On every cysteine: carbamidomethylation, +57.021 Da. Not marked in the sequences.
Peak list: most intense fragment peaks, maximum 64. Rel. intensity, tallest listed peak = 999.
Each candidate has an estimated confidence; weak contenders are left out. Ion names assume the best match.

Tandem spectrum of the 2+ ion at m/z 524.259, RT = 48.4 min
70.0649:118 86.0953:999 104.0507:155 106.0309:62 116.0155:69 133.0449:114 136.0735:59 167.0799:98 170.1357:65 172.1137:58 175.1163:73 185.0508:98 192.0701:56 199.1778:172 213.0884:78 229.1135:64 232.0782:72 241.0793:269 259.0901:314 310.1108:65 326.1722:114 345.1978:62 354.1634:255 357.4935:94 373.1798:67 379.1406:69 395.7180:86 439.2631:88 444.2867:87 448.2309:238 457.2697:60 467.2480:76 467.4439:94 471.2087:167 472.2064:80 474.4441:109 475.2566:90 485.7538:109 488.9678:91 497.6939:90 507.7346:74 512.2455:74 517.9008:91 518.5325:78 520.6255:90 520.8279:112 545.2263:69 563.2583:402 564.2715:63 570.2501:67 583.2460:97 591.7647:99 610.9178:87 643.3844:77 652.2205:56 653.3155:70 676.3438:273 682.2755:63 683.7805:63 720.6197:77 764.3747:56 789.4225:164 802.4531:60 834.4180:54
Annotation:
175.1163  y1 +R
448.2309  y3 +CI
563.2583  y4 +D
676.3438  y5 +I
789.4225  y6 +I
259.0901  b2 +EE
241.0793  b2-H2O
354.1634  b3-H2O
467.2480  b4-H2O
86.0953  immonium L/I
Putative peptide: EEIIDCIR, 99%
Chemical formula: C43H74N12O16S
Calculated monoisotopic mass: 1046.5066 Da
Intensity explained: 40%
Protein match: 2-methylcitrate dehydratase (prpD, I3R9U2)
Species: Haloferax mediterranei
Neutral mass: 1046.503 Da
Order taken from the database: C6-I7

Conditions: The specimen is from Haloferax mediterranei ATCC 33500. The sample: strain: R-4 (ATCC 33500); material: membrane fraction (detergent micelles); genotype: wild type; treatment: anaerobic with 50 mM nitrate (denitrifying); time: 6 days anaerobic incubation; medium: 20% salt water with 0.5% yeast extract; extract: Triton X-100 solubilised membrane proteins; method: reversed-phase peptide LC, positive ESI QTOF, Auto MS/MS. Digested with trypsin. Peptides were fragmented with CID.